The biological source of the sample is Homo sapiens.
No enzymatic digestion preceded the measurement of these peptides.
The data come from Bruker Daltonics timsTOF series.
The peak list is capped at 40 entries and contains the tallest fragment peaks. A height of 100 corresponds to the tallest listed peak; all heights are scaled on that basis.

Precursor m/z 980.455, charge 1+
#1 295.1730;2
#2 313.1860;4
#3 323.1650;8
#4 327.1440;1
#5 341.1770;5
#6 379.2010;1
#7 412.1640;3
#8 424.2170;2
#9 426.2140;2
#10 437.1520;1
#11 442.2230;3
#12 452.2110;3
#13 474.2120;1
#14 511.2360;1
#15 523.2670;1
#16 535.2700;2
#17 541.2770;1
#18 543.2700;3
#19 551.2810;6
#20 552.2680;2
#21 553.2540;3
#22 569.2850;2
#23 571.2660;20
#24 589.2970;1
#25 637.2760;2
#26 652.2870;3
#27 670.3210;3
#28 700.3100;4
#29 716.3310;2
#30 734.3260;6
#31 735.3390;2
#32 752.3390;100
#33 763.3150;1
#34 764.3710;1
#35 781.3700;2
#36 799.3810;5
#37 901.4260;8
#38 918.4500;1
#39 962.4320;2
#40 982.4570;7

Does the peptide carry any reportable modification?
No modifications to list.

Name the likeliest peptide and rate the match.
EVPGSVTEY
Match probability: 0.99
Competing matches: nothing close

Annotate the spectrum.
| m/z | ion |
|---|---|
| 341.1770 | VPGS internal |
| 412.1640 | y3 |
| 442.2230 | PGSVT internal |
| 452.2110 | b5-18 |
| 511.2360 | y4 |
| 551.2810 | b6-18 |
| 569.2850 | b6 |
| 571.2660 | PGSVTE internal |
| 637.2760 | y6-18 |
| 670.3210 | b7 |
| 734.3260 | y7-18 |
| 735.3390 | y7-18 13C |
| 752.3390 | y7 |
| 781.3700 | b8-18 |
| 799.3810 | b8 |
| 962.4320 | precursor-18 |

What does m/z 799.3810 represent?
The signal at m/z 799.3810 corresponds to b8, namely the first 8 residues (EVPGSVTE), charge 1+.

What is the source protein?
Mannose-6-phosphate isomerase (MPI, P34949), residues 351 to 359.